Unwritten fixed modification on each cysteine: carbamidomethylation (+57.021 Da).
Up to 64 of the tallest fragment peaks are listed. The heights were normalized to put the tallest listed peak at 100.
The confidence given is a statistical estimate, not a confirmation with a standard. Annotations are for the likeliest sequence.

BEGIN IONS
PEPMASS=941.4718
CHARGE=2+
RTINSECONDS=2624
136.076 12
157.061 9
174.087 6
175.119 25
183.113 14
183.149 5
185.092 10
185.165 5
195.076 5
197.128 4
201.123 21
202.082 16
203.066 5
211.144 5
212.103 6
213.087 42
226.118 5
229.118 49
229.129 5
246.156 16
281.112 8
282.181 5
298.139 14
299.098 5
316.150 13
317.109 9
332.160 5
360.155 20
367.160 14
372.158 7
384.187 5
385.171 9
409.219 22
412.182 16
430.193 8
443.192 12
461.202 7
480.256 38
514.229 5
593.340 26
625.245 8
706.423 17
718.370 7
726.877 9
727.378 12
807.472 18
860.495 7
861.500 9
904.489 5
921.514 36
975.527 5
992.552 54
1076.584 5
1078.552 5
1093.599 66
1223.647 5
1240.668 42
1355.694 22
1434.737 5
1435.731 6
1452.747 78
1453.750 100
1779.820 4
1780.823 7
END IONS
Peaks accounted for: 175.119 y1, 246.156 y2, 409.219 y3, 480.256 y4, 593.340 y5, 706.423 y6, 807.472 y7, 921.514 y8, 992.552 y9, 1093.599 y10, 1240.668 y11, 1355.694 y12, 1452.747 y13, 726.877 y13++, 229.118 b2, 316.150 b3, 430.193 b4, 229.129 y2-NH3, 904.489 y8-NH3, 975.527 y9-NH3, 1223.647 y11-NH3, 1434.737 y13-H2O, 1435.731 y13-NH3, 718.370 y13-NH3++, 298.139 b3-H2O, 412.182 b4-H2O, 625.245 b6-NH3, 201.123 a2, 174.087 int. SN-CO, 185.092 int. PD-CO, 202.082 int. SN, 203.066 int. DS, 212.103 int. NP, 213.087 int. PD, 299.098 int. DSN-H2O, 317.109 int. DSN, 360.155 int. PDF, 461.202 int. PDFT, 136.076 Imm-Y, 727.378 y13++ isotope, 1453.750 y13 isotope
Interpretation: LDSNPDFTANTLLAYAR - very high
Mods: none
Mass error: +1.2 ppm
Explained intensity: 85%
Cleavages seen: 15 of 16
Organism: Acetivibrio thermocellus
Precursor neutral mass: 1880.929 Da

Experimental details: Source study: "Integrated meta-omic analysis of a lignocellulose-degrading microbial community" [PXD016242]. Experimental condition: organism: SEM1b microbial consortium (Ruminiclostridium thermocellum, Coprothermobacter proteolyticus, Methanothermobacter thermautotrophicus and others); material: cells from culture; medium: spruce cellulose medium; time: 13 h. enzyme=trypsin. Measured on Q Exactive (HCD).